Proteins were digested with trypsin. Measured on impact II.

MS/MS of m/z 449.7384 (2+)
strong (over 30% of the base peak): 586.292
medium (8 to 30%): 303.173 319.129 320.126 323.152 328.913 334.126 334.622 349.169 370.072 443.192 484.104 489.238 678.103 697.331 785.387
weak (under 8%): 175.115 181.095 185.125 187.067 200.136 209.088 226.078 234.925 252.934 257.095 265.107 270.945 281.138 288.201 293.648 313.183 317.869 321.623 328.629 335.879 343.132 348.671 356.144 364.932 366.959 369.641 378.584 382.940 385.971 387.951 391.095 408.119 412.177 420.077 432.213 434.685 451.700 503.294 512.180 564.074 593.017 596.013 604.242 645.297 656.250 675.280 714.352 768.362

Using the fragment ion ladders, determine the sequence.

For precursor m/z 449.7384 and charge 2+: neutral mass 897.462 Da.

y fragments, read from the C-terminus, starting with one water and one proton (19.018):
y1 175.115: +156.097 = R
y? 303.173: +128.058 = a gap that could be Q, or A + G
y? 432.213: +129.040 = E
y? 489.238: +57.025 = G
y? 586.292: +97.054 = P
y? 714.352: +128.060 = Q
y? 785.387: +71.035 = A
The gap from the last y ion to the whole peptide (MH+) is 113.08, which corresponds to L/I

b ions in order from the N-terminus, measured from a proton (1.007):
b2 185.125: +184.118 = a gap that could be A + L/I
b3 313.183: +128.058 = Q

The steps fix LAQPGE[gap 128.058]R, where a mass stands for residues that they leave open. L stands for leucine or isoleucine, which have the same mass.

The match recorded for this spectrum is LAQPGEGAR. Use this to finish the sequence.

Gap 128.058 -> GA (128.059)
Whole peptide: calculated 897.467 Da, measured 897.462.

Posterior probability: 99%
Peaks accounted for: 175.115 -> y1; 185.125 -> b2; 293.648 -> y6^2; 303.173 -> y3; 313.183 -> b3; 348.671 -> y7-H2O^2; 349.169 -> y7-NH3^2; 412.177 -> internal-QPGE; 432.213 -> y4; 489.238 -> y5; 586.292 -> y6; 697.331 -> y7-NH3; 714.352 -> y7; 768.362 -> y8-NH3; 785.387 -> y8